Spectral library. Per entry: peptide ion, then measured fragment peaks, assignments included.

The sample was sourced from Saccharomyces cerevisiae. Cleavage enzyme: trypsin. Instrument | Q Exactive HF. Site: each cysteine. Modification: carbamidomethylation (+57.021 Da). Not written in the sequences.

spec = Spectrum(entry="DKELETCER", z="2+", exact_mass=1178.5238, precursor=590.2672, peaks=[(129.102, 100), (807.367, 69, "y6+"), (209.092, 47), (84.081, 47, "imm(K-NH3)"), (936.403, 44, "y7+"), (226.118, 42, "b2-H2O+"), (565.239, 40, "y4+"), (213.896, 33), (694.283, 16, "y5+"), (175.119, 12, "y1+"), (93.492, 10), (783.499, 10), (373.171, 9, "b3+"), (416.471, 9), (103.155, 8)])
Match confidence: very strong

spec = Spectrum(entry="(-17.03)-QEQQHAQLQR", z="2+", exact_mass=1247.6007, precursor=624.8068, peaks=[(110.072, 100, "imm(H)"), (366.177, 85), (615.356, 85, "y5+"), (752.416, 51, "y6+"), (175.119, 42, "y1+"), (544.319, 29, "y4+"), (369.140, 29, "b3+"), (101.071, 28, "imm(Q)"), (251.150, 27), (241.081, 22, "b2+"), (129.102, 19), (240.096, 15), (348.166, 11), (634.256, 10, "b5+"), (416.263, 10, "y3+"), (397.255, 10), (303.177, 9, "y2+"), (431.736, 9), (479.264, 8), (880.472, 8, "y7+"), (221.103, 7), (269.107, 7), (260.197, 7), (715.574, 6), (158.093, 6, "y1-NH3+"), (496.257, 6, "y8-NH3++"), (527.296, 6, "y4-NH3+"), (606.263, 6, "a5+"), (195.076, 6), (450.247, 5, "int HAQL"), (286.151, 5, "y2-NH3+"), (209.103, 5, "int HA"), (147.113, 5), (107.407, 5), (1156.086, 5), (136.076, 5), (466.229, 5), (749.309, 5), (565.335, 5), (589.238, 5)])
Match confidence: very strong

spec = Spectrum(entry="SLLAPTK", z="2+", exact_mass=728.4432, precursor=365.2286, peaks=[(86.097, 100, "imm(L/I)"), (173.128, 86, "a2+"), (345.213, 34, "y3+"), (70.066, 27, "imm(P)"), (147.113, 16, "y1+"), (157.133, 15), (129.102, 15, "y1-H2O+"), (248.160, 13, "y2+"), (203.103, 13), (201.123, 12, "b2+"), (84.081, 11, "imm(K-NH3)"), (136.076, 10), (185.165, 10), (416.250, 9, "y4+"), (74.061, 8, "imm(T)"), (199.108, 8, "int PT"), (500.355, 7), (288.203, 7), (110.072, 7), (60.045, 6, "a1+"), (401.287, 6), (327.202, 6, "y3-H2O+"), (120.081, 6), (171.113, 5, "int PT-CO"), (213.160, 5), (231.098, 5), (230.150, 5, "y2-H2O+"), (518.293, 5), (271.176, 5), (141.102, 4, "int AP-CO"), (102.055, 4), (128.107, 4), (140.071, 4), (258.145, 4), (101.071, 4), (169.097, 3, "int AP"), (168.066, 3), (229.118, 3), (209.103, 3), (183.113, 2, "b2-H2O+")])
Match confidence: very strong

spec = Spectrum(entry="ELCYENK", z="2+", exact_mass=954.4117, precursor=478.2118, peaks=[(86.097, 100, "imm(L/I)"), (129.102, 85, "y1-H2O+"), (133.043, 79, "imm(C(cam))"), (197.128, 58), (215.139, 48, "a2+"), (84.081, 43, "imm(K-NH3)"), (261.155, 43, "y2+"), (147.113, 41, "y1+"), (296.106, 40), (136.076, 40, "imm(Y)"), (226.118, 37), (110.072, 28), (372.187, 27, "y3-H2O+"), (70.066, 26), (244.130, 23, "y2-NH3+"), (175.119, 22), (102.055, 21, "a1+"), (213.858, 19), (120.081, 18), (305.161, 18), (553.262, 17, "y4+"), (209.092, 17), (225.123, 16, "b2-H2O+"), (260.197, 15), (219.113, 15), (390.199, 12, "y3+"), (169.097, 12), (265.118, 12), (191.118, 12), (141.102, 11), (293.113, 11), (337.151, 10), (205.097, 10), (279.079, 10), (385.153, 10, "b3-H2O+"), (324.100, 10), (713.289, 6, "y5+"), (116.017, 5), (453.142, 5, "int CYE"), (258.145, 5)])
Match confidence: very strong